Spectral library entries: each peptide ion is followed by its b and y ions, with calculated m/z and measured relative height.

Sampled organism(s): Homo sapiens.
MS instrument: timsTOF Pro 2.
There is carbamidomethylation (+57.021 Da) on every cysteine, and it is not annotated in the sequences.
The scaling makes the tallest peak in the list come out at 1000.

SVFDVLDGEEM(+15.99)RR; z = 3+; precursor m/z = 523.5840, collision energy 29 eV
- 1021.473 255 = y8
- 691.822 1000 = y11^2+
- 618.288 471 = y10^2+
- 607.298 422 = y4
- 560.774 562 = y9^2+
- 548.271 392 = b5
- 511.240 487 = y8^2+
- 454.698 542 = y7^2+

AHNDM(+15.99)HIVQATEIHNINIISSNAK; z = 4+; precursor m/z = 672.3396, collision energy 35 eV
- 1073.595 291 = y10
- 983.042 610 = y18^2+
- 977.963 332 = b17^2+
- 959.552 598 = y9
- 934.420 498 = b8
- 926.500 623 = y17^2+
- 876.966 141 = y16^2+
- 864.400 461 = b15^2+
- 846.468 469 = y8
- 835.352 291 = b7
- 812.936 888 = y15^2+
- 807.378 490 = b14^2+
- 777.418 635 = y14^2+
- 732.425 427 = y7
- 722.267 535 = b6
- 682.307 809 = b12^2+
- 662.373 502 = y12^2+
- 619.341 531 = y6
- 605.831 971 = y11^2+
- 585.209 307 = b5
- 567.261 216 = b10^2+
- 506.257 780 = y5
- 467.714 842 = b8^2+
- 419.225 751 = y4
- 418.179 743 = b7^2+
- 361.637 1000 = b6^2+
- 332.193 506 = y3

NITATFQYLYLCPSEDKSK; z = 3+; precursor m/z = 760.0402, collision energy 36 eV
- 1339.656 870 = y11
- 1226.572 386 = y10
- 1063.509 261 = y9
- 1025.993 643 = y17^2+
- 975.469 309 = y16^2+
- 950.425 609 = y8
- 939.951 773 = y15^2+
- 939.457 435 = b8
- 889.427 1000 = y14^2+
- 790.394 391 = y7
- 776.394 623 = b7
- 693.341 512 = y6
- 532.258 546 = y9^2+
- 501.267 739 = b5
- 477.267 725 = y4
- 400.219 285 = b4
- 362.240 430 = y3
- 329.182 715 = b3

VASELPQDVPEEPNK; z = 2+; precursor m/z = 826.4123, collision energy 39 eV
- 1294.616 372 = b12
- 1152.553 1000 = y10
- 1055.500 261 = y9
- 1036.531 278 = b10
- 939.478 509 = b9
- 927.442 432 = y8
- 840.410 214 = b8
- 812.415 521 = y7
- 725.383 325 = b7
- 713.346 859 = y6
- 597.324 556 = b6
- 500.271 885 = b5
- 487.251 461 = y4
- 387.187 786 = b4
- 358.208 440 = y3